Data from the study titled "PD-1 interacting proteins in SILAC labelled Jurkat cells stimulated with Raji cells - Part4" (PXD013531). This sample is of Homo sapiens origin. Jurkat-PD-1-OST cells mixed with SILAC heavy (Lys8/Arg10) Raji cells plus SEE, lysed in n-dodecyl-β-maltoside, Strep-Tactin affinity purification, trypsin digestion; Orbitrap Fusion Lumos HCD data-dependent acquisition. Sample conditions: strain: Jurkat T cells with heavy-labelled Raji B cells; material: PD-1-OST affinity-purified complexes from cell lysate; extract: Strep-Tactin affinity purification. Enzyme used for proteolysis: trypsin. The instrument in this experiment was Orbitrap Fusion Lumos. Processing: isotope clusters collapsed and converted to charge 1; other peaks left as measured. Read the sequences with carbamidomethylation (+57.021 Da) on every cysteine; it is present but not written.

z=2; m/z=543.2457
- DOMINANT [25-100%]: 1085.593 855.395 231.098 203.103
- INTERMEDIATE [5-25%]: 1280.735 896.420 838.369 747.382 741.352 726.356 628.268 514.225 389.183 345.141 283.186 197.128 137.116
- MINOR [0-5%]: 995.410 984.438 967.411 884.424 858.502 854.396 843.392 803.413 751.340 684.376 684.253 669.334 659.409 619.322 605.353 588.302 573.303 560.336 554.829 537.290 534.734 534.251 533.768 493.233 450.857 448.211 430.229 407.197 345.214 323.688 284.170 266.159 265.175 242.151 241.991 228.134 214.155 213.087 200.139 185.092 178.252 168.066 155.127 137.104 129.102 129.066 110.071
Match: TENLNDDEK(+8) - 99%
PTMs: a heavy SILAC label on K9; Elemental formula: C36[13C]6H68N10[15N]2O21; Theoretical neutral mass: 1084.4764 Da; Precursor error: +0.4 ppm; Explained intensity: 48%; Bonds covered: 7 of 8; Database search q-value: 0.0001; Protein match: Plastin-2 (LCP1, P13796)
Annotated peaks: 137.116: y1-H2O | 155.127: y1 | 200.139: int NL-CO | 203.103: a2 | 213.087: b2-H2O | 228.134: int NL | 231.098: b2 | 266.159: y2-H2O | 284.170: y2 | 345.141: b3 | 514.225: y4 | 534.734: parent-NH3++ | 628.268: y5 | 741.352: y6 | 838.369: y7-NH3 | 855.395: y7 | 967.411: y8-NH3 | 984.438: y8